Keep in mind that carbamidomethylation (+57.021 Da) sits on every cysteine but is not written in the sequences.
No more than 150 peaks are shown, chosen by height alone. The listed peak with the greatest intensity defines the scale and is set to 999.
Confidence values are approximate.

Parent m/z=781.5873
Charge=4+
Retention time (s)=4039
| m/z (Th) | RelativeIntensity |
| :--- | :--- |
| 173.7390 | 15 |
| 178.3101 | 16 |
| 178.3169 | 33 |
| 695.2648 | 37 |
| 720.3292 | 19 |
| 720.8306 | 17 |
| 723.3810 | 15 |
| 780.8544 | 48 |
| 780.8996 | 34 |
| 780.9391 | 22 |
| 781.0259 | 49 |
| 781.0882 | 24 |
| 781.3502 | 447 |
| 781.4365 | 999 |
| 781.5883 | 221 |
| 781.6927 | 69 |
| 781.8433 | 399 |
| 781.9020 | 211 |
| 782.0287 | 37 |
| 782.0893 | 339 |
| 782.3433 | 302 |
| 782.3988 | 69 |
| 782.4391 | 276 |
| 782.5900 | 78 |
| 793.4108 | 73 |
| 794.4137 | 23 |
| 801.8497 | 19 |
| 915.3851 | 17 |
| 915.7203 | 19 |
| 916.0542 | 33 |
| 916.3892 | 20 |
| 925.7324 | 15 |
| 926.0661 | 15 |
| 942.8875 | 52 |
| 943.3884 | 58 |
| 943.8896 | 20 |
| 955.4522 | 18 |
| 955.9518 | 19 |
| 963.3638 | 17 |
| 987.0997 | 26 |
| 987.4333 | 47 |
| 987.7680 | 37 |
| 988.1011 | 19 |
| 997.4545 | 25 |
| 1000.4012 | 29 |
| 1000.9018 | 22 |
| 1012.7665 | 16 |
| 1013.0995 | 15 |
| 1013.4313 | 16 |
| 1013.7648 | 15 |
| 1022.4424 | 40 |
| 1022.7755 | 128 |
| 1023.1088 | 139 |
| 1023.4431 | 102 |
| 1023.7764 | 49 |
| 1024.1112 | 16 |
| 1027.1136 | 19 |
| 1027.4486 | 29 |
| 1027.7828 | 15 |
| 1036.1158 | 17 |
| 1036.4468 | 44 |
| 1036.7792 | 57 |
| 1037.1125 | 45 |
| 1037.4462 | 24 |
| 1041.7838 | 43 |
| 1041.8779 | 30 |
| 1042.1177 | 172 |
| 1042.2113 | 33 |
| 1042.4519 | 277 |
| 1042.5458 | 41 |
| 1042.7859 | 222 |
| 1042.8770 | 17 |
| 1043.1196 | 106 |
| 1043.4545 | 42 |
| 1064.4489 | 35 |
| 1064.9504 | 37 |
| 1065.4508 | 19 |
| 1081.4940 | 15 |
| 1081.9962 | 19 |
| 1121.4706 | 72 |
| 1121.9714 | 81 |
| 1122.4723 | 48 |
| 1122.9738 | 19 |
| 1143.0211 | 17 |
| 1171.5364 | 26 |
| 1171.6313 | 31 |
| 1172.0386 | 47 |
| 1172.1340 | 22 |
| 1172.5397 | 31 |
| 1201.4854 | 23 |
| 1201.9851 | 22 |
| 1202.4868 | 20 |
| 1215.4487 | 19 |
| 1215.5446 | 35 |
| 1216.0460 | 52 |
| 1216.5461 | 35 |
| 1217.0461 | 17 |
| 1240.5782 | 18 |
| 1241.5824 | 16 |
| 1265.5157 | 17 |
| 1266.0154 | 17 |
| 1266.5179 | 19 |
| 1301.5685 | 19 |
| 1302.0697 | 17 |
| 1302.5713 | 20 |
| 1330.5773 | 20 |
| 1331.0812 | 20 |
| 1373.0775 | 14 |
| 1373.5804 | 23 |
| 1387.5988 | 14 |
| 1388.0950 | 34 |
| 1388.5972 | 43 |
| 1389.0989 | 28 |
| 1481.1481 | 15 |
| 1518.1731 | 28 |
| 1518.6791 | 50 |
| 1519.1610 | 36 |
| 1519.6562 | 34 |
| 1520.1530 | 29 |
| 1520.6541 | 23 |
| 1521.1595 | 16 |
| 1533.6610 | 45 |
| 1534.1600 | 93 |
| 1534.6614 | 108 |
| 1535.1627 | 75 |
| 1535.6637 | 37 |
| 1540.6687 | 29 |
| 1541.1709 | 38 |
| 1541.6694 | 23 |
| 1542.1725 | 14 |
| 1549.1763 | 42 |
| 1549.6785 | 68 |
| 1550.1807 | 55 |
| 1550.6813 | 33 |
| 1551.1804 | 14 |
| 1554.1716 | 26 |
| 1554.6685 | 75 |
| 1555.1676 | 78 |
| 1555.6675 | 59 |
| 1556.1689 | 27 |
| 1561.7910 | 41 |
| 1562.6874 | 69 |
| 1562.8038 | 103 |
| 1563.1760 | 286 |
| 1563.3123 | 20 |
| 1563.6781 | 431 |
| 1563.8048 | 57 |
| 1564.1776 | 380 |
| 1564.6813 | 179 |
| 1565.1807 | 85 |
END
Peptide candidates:
  ADFDGDGHMDHLLPGCEDKNCQKSTIY, 99%
Chemical formula: C130H195N37O47S3 | Calculated monoisotopic mass: 3122.3168 Da | Precursor error: +1.0 ppm | Cleavages seen: 15 of 26 | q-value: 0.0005 | Taxon: Homo sapiens | Neutral mass: 3122.320 Da
Assignments:
- 801.8497: y13²⁺
- 723.3810: z6
- 997.4545: z8
- 1240.5782: z10
- 955.4522: z16²⁺
- 1081.4940: z18²⁺
- 1215.5446: z20²⁺
- 1301.5685: z22²⁺
- 1387.5988: z24²⁺
- 1012.7665: z26³⁺
- 695.2648: c7
- 963.3638: c9
- 1215.4487: c11
- 942.8875: c17²⁺
- 1000.4012: c18²⁺
- 1064.4489: c19²⁺
- 1121.4706: c20²⁺
- 1201.4854: c21²⁺
- 1265.5157: c22²⁺
- 1373.0775: c24²⁺
- 987.0997: c26³⁺
- 1241.5824: z10+H
- 781.5883: precursor⁴⁺
- 1041.7838: precursor³⁺
- 781.8433: precursor⁴⁺+i
- 782.0893: precursor⁴⁺+2i
- 782.3433: precursor⁴⁺+3i
- 943.3884: c17²⁺+i
- 943.8896: c17²⁺+2i
- 955.9518: z16²⁺+i
- 987.4333: c26³⁺+i
- 987.7680: c26³⁺+2i
- 988.1011: c26³⁺+3i
- 1000.9018: c18²⁺+i
- 1013.0995: z26³⁺+i
- 1013.4313: z26³⁺+2i
- 1013.7648: z26³⁺+3i
- 1064.9504: c19²⁺+i
- 1065.4508: c19²⁺+2i
- 1081.9962: z18²⁺+i
- 1121.9714: c20²⁺+i
- 1122.4723: c20²⁺+2i
- 1122.9738: c20²⁺+3i
- 1201.9851: c21²⁺+i
- 1202.4868: c21²⁺+2i
- 1216.0460: z20²⁺+i
- 1216.5461: z20²⁺+2i
- 1217.0461: z20²⁺+3i
- 1266.0154: c22²⁺+i
- 1266.5179: c22²⁺+2i
- 1302.0697: z22²⁺+i
- 1302.5713: z22²⁺+2i
- 1373.5804: c24²⁺+i
- 1388.0950: z24²⁺+i
- 1388.5972: z24²⁺+2i
- 1389.0989: z24²⁺+3i

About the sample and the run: Sampled organism(s): Homo sapiens. Sample conditions: method: Orbitrap Fusion Lumos, chymotrypsin digest, EThcD. The peptides come from proteins digested with chymotrypsin. Which fragmentation method? EThcD.